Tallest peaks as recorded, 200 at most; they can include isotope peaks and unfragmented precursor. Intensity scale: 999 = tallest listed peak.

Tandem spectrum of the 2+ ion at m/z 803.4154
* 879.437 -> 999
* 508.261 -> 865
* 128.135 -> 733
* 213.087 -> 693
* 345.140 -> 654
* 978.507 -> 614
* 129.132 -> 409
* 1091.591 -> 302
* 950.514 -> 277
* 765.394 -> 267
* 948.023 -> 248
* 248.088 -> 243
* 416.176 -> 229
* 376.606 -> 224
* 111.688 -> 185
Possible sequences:
#1 [TMT6plex]-YDVTGNVLVAPDN | firm
Mods: a TMT 6/10/11-plex tag on the N-terminus
Chemical formula: C68[13C]4H113N16[15N]O24
Calculated mass: 1604.8249 Da
Precursor error: -5.4 ppm
Backbone bonds with an ion: 8 of 12
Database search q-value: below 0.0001
Protein match: C-reactive protein 3 isoform X1 (crp3, A0AB32TJM2)
Residues: 398-410
Protein's organism: Danio rerio
Precursor neutral mass: 1604.816 Da
Residues the ladder does not order: Y1-D2, V3-G5, D12-N13
Ions assigned: 128.135 (tag reporter), 129.132 (tag reporter), 213.087 (int. PD), 248.088 (y2), 345.140 (y3), 416.176 (y4), 508.261 (b2), 765.394 (b5), 879.437 (b6), 950.514 (a7), 978.507 (b7), 1091.591 (b8)

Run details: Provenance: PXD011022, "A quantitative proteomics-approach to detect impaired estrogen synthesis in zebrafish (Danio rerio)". The sample was sourced from Danio rerio. Zebrafish were exposed for 21 days to the aromatase inhibitor fadrozole at 0, 0.1, 1 and 10 µg/L in a fish short-term reproduction assay to link aromatase inhibition with reproductive effects. Liver and gonad proteomes of each sex were quantified by TMT-6plex, with the dose groups and replicates pooled into one multiplexed run per tissue. Experimental condition: material: testis; time: 21 days exposure. The peptides result from digestion with trypsin. Acquisition was done on Q Exactive.